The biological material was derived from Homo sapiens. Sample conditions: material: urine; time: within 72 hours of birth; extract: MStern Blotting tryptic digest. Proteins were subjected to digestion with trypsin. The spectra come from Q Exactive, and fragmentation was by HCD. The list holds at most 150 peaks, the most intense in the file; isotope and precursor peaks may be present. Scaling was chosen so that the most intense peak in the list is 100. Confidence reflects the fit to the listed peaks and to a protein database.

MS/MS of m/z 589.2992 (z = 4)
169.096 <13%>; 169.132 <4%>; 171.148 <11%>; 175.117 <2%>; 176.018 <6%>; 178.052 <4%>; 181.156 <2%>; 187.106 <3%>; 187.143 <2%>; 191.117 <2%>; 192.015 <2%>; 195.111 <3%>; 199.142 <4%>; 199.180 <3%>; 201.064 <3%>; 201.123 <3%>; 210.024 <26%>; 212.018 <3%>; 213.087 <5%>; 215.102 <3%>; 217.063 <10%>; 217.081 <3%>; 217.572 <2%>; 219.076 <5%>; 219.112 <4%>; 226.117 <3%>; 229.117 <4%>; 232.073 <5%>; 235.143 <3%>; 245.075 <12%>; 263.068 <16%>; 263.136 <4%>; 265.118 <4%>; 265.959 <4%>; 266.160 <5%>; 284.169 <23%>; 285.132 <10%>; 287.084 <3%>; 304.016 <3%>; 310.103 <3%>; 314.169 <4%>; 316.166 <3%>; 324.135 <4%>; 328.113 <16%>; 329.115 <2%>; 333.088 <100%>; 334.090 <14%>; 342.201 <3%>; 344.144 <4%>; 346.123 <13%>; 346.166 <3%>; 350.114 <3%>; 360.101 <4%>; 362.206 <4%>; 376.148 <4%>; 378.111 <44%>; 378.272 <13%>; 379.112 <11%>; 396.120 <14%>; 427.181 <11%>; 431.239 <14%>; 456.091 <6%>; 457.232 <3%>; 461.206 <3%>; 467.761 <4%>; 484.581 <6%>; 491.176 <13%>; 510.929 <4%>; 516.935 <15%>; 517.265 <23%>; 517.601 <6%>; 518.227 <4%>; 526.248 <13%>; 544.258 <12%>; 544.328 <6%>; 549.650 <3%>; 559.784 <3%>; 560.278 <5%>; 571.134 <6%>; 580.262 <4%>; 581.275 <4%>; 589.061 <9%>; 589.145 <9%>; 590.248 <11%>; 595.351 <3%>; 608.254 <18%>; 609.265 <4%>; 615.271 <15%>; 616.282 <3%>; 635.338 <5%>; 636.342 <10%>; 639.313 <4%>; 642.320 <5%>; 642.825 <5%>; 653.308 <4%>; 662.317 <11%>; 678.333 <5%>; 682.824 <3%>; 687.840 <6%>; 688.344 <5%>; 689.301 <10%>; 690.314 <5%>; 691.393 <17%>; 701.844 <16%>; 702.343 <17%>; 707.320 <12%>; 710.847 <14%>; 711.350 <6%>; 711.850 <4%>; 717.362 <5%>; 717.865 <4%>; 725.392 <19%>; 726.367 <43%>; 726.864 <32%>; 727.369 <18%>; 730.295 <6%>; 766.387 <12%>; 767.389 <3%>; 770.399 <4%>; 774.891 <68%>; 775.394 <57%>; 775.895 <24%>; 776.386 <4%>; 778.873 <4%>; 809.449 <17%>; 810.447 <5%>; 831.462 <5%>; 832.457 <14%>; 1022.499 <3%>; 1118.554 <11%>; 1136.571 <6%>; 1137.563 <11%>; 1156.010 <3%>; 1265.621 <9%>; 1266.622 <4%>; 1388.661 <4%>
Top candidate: VVDETYVPPAFSDDKFIFHK
Reliability: near certain
Close rivals: none in contention
Mods: none | Elemental formula: C112H160N24O32 | Calculated mass: 2353.1630 Da | Precursor mass error: +2.0 ppm | Cleavages seen: 13 of 19 | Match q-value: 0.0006 | Source protein: Alpha-fetoprotein (AFP, P02771) | Measured neutral mass: 2353.168 Da | Residues whose order the peaks leave open: E4-T5, P9-A10, S12-D13, D14-K15, H19-K20
Peaks accounted for: a2 171.15; b2 199.14; y2-H2O 266.16; y2 284.17; b3 314.17; internal PAF 316.17; internal DET-H2O 328.11; internal DET-H2O M+1 329.12; internal VDE 344.14; internal DET 346.12; y3 431.24; y7²⁺ 467.76; y12³⁺ 484.58; y13³⁺ 516.94; y13³⁺ M+1 517.27; y13³⁺ M+2 517.60; b5-H2O 526.25; b5 544.26; y4 544.33; y9-H2O²⁺ 559.78; y9-NH3²⁺ 560.28; internal PPAFSD 615.27; y10²⁺ 642.32; y10²⁺ M+1 642.83; b6-H2O 689.30; y5 691.39; b6 707.32; y12-H2O²⁺ 717.36; y12-H2O²⁺ M+1 717.87; y12²⁺ 726.37; y12²⁺ M+1 726.86; y12²⁺ M+2 727.37; y13-NH3²⁺ 766.39; y13²⁺ 774.89; y13²⁺ M+1 775.39; y13²⁺ M+2 775.90; y9-H2O 1118.55; y9 1136.57; y10-H2O 1265.62; y10-H2O M+1 1266.62